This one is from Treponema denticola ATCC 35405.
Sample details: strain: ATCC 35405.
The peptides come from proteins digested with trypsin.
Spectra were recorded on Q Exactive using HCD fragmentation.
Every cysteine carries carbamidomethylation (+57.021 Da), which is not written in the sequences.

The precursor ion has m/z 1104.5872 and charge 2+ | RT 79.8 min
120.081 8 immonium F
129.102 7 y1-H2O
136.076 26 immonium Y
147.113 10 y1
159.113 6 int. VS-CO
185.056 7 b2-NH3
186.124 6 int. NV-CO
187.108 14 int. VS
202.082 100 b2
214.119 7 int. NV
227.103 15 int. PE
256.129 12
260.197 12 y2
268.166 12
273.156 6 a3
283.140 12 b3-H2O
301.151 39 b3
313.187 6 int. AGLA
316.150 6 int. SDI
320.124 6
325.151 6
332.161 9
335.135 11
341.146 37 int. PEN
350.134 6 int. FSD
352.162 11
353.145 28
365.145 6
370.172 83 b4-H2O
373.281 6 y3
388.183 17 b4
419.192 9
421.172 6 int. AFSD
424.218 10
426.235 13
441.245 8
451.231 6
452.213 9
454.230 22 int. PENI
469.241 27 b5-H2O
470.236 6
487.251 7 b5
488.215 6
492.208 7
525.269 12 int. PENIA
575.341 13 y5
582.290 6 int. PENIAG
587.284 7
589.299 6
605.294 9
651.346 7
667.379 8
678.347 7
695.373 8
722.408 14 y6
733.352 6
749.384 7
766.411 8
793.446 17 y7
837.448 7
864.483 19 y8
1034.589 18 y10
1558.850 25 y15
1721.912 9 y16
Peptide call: SNVSVYPENIAGLAAFSDIIK - very strong
Formula: C100H158N24O32
Theoretical neutral mass: 2207.1474 Da
Matched intensity: 71%
Bonds covered: 13 of 20
Taxon: Treponema denticola
Measured neutral mass: 2207.160 Da
Order not fixed by the main ion series: S1-N2, P7-A11, G12-L13, S17-D18